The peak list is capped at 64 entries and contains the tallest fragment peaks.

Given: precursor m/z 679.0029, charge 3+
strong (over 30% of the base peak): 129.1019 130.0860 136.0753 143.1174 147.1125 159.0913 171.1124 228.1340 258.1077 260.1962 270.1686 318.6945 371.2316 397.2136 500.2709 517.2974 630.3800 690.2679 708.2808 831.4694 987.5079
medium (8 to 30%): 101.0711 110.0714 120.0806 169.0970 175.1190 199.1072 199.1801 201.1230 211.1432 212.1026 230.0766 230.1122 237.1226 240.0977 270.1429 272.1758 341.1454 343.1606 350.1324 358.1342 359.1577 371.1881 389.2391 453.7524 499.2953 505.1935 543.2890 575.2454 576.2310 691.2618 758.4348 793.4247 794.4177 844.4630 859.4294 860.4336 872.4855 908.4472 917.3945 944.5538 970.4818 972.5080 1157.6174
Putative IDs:
#1 QETYADIGGLDNQIQEIK (99%)
Chemical formula: C87H139N23O33
Precursor error: -1.8 ppm
Share of listed intensity explained: 64%
Backbone bonds with an ion: 12 of 17
Protein match: 26S proteasome regulatory subunit 4 (PSMC1, P62191)
Protein positions: 181-198
Measured neutral mass: 2033.987 Da
Assignments: 147.1125 = y1; 136.0753 = imm Y; 130.0860 = y1-NH3; 129.1019 = y1-H2O; 690.2679 = b6-H2O; 987.5079 = y8; 258.1077 = b2; 260.1962 = y2; 517.2974 = y4; 143.1174 = internal-IG-CO; 708.2808 = b6; 630.3800 = y5; 171.1124 = internal-IG; 500.2709 = y4-NH3; 228.1340 = internal-IGG; 371.2316 = y3-H2O; 691.2618 = b6-NH3; 872.4855 = y7; 350.1324 = internal-YAD; 389.2391 = y3; 101.0711 = a1; 505.1935 = b4-NH3; 358.1342 = internal-DNQ; 240.0977 = b2-H2O; 230.1122 = a2; 359.1577 = b3; 917.3945 = b9-H2O; 343.1606 = internal-LDN; 970.4818 = y8-NH3; 575.2454 = b5-H2O; 341.1454 = b3-H2O; 230.0766 = internal-DN; 576.2310 = b5-NH3; 1157.6174 = y10; 758.4348 = y6

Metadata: Sample species: Homo sapiens. Experimental condition: run type: fraction series; strain: MHCC97H; material: cells; health: hepatocellular carcinoma; method: Q Exactive, data-dependent LC-MS/MS. Fragmentation = HCD.